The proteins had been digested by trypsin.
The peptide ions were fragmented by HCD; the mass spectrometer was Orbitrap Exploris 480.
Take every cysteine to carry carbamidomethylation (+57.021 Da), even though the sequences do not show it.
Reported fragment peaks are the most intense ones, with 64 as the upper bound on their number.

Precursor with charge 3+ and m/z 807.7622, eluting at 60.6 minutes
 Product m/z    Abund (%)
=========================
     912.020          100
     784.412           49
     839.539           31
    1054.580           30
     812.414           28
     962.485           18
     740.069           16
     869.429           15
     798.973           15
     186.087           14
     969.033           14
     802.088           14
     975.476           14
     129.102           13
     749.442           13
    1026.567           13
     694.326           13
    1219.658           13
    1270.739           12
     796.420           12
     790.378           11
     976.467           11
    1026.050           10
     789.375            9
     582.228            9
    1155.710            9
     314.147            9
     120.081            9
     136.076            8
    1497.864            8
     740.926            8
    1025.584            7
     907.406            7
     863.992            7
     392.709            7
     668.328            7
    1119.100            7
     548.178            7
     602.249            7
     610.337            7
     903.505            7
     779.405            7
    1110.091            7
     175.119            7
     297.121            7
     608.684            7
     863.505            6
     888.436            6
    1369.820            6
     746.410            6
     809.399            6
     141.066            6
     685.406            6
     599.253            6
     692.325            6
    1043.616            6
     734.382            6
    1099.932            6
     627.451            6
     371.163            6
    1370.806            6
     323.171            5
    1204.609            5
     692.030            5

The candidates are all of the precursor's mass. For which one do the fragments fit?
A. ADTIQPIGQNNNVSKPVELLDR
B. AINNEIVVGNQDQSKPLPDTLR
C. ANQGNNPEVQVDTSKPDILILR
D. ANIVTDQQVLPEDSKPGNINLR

Answer: C (ANQGNNPEVQVDTSKPDILILR). Ion types: b and y; matched: 2 for A, 2 for B, 19 for C and 2 for D.

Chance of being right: 99%
Ions assigned: y1 (175.12) | b2 (186.09) | b3-NH3 (297.12) | b3 (314.15) | b4 (371.16) | b6-NH3 (582.23) | b6 (599.25) | y5 (627.45) | int PEVQVD (668.33) | y12^2 (685.41) | y13-NH3^2 (740.93) | y13^2 (749.44) | y14^2 (798.97) | precursor-NH3^3 (802.09) | y7 (839.54) | y15^2 (863.51) | y16-NH3^2 (903.51) | b9-NH3 (907.41) | y16^2 (912.02) | y17^2 (969.03) | y18^2 (1026.05) | y19^2 (1054.58) | y20-NH3^2 (1110.09) | y10 (1155.71) | y11 (1270.74) | y12 (1369.82) | y13 (1497.86)